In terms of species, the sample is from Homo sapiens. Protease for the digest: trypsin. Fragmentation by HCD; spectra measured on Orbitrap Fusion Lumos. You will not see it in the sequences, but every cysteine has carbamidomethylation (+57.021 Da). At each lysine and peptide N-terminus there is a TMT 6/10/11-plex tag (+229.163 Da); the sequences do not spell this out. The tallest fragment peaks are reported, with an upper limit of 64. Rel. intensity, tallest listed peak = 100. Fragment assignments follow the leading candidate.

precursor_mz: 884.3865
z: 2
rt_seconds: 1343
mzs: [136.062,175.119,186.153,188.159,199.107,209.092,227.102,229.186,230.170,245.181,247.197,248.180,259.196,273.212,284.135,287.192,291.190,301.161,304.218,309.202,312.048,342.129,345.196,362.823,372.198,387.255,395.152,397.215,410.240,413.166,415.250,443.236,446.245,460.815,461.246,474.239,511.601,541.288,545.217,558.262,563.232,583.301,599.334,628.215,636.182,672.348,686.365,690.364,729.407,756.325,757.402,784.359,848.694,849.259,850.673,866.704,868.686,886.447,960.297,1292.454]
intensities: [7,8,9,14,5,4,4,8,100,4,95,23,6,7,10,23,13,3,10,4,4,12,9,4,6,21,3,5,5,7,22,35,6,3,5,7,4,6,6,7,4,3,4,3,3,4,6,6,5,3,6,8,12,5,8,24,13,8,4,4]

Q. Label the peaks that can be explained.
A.
ion	m/z
y1+ +R	175.119
b1+ +G	287.192
b2+ +Q	415.250
b4+ +PS	599.334
b5+ +S	686.365
b6+ +A	757.402
b7+ +E	886.447
y3-H3PO4+	301.161
y4-H3PO4+	372.198
y5-H3PO4+	443.236
y6-H3PO4+	558.262
y8-H3PO4+	784.359
a1+	259.196
a2+	387.255
a6+	729.407
int(PED)	342.129
int(PEDA)	413.166
whole tag	230.170

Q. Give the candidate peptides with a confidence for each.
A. GQPSSAEPEDAAGS(ph)R - very likely

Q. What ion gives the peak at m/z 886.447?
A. The peak at m/z 886.447 comes from b7+, that is, the first 7 residues (GQPSSAE), charge 1+.

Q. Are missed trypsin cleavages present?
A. None.

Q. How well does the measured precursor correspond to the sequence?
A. Error -5.1 ppm vs. calculated m/z 884.3910.